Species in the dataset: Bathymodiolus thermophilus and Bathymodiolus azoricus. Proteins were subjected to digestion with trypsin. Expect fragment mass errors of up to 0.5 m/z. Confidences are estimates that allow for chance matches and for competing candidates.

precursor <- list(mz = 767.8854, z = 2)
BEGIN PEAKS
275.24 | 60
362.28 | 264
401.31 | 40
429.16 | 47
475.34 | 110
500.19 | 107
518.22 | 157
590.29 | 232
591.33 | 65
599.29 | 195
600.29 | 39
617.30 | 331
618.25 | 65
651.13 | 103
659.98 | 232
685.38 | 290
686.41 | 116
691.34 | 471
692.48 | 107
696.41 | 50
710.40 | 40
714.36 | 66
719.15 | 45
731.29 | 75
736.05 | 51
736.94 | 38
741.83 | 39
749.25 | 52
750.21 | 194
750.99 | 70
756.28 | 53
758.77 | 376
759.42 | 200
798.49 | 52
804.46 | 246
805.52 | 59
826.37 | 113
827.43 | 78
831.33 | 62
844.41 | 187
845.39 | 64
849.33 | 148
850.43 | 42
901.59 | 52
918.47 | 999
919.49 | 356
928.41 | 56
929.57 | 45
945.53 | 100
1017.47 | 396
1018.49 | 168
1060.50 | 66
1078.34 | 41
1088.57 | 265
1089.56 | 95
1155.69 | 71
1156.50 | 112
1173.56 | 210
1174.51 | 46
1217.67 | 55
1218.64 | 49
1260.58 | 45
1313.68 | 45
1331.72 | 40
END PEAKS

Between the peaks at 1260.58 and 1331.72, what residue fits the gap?
The gap comes to 71.14. The residue that fits is alanine (A), residue mass 71.04.

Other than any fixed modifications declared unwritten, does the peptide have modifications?
No, nothing to report.

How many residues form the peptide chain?
Peptide length = 15 residues.

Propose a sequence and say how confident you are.
TDTEAVNLTDISAGK [confident, 99%]

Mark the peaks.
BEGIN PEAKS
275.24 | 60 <y3>
362.28 | 264 <y4>
401.31 | 40 <?>
429.16 | 47 <b4-H2O>
475.34 | 110 <y5>
500.19 | 107 <b5-H2O>
518.22 | 157 <b5>
590.29 | 232 <y6>
591.33 | 65 <y6 M+1>
599.29 | 195 <b6-H2O>
600.29 | 39 <b6-H2O M+1>
617.30 | 331 <b6>
618.25 | 65 <b6 M+1>
651.13 | 103 <?>
659.98 | 232 <y13^2>
685.38 | 290 <?>
686.41 | 116 <?>
691.34 | 471 <y7>
692.48 | 107 <y7 M+1>
696.41 | 50 <?>
710.40 | 40 <?>
714.36 | 66 <b7-NH3>
719.15 | 45 <?>
731.29 | 75 <b7>
736.05 | 51 <?>
736.94 | 38 <?>
741.83 | 39 <?>
749.25 | 52 <?>
750.21 | 194 <?>
750.99 | 70 <?>
756.28 | 53 <?>
758.77 | 376 <parent-H2O^2>
759.42 | 200 <?>
798.49 | 52 <?>
804.46 | 246 <y8>
805.52 | 59 <y8 M+1>
826.37 | 113 <b8-H2O>
827.43 | 78 <?>
831.33 | 62 <?>
844.41 | 187 <b8>
845.39 | 64 <b8 M+1>
849.33 | 148 <?>
850.43 | 42 <?>
901.59 | 52 <?>
918.47 | 999 <y9>
919.49 | 356 <y9 M+1>
928.41 | 56 <b9-NH3>
929.57 | 45 <?>
945.53 | 100 <b9>
1017.47 | 396 <y10>
1018.49 | 168 <y10 M+1>
1060.50 | 66 <b10>
1078.34 | 41 <?>
1088.57 | 265 <y11>
1089.56 | 95 <y11 M+1>
1155.69 | 71 <b11-H2O>
1156.50 | 112 <b11-NH3>
1173.56 | 210 <b11>
1174.51 | 46 <b11 M+1>
1217.67 | 55 <y12>
1218.64 | 49 <y12 M+1>
1260.58 | 45 <b12>
1313.68 | 45 <b13-H2O>
1331.72 | 40 <b13>
END PEAKS

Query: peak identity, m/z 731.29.
m/z 731.29, ion b7, the first 7 residues (TDTEAVN), charge 1+.

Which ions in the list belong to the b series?
b5, b6, b7, b8, b9, b10, b11, b12 and b13.